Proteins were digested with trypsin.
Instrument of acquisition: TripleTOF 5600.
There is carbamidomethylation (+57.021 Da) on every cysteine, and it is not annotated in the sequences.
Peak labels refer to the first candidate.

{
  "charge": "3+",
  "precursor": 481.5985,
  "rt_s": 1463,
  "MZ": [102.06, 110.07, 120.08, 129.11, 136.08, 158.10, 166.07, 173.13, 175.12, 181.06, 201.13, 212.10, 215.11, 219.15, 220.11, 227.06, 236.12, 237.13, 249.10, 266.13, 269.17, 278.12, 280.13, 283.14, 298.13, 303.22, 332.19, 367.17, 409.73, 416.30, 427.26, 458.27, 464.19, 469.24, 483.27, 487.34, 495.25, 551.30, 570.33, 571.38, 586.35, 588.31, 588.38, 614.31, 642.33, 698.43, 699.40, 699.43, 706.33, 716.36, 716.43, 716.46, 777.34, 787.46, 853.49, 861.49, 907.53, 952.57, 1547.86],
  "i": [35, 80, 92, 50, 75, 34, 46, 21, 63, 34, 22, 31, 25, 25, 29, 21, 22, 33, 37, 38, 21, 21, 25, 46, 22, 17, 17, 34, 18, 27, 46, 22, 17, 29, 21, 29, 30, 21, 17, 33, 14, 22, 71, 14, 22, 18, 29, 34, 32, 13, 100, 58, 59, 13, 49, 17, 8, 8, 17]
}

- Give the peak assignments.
  a1	102.06
immonium H	110.07
immonium F	120.08
y1	175.12
b2-H2O	227.06
y2	303.22
internal HQT	367.17
y3	416.30
y7++	427.26
y4	487.34
y5	588.38
y6-H2O	698.43
y6	716.43
y7	853.49
y8	952.57

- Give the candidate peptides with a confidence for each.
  {"EDVFVHQTAIKR": "99%"}

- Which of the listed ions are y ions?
  y1, y2, y3, y4, y5, y6, y7 and y8.

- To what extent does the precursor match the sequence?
  Theory gives m/z 481.5965; the error is then +4.1 ppm.

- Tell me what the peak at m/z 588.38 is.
  That peak, m/z 588.38, is y5: the last 5 residues (TAIKR), charge 1+.

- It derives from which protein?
  Y-box-binding protein 2 (Ybx2, Q9Z2C8), residues 119 to 130.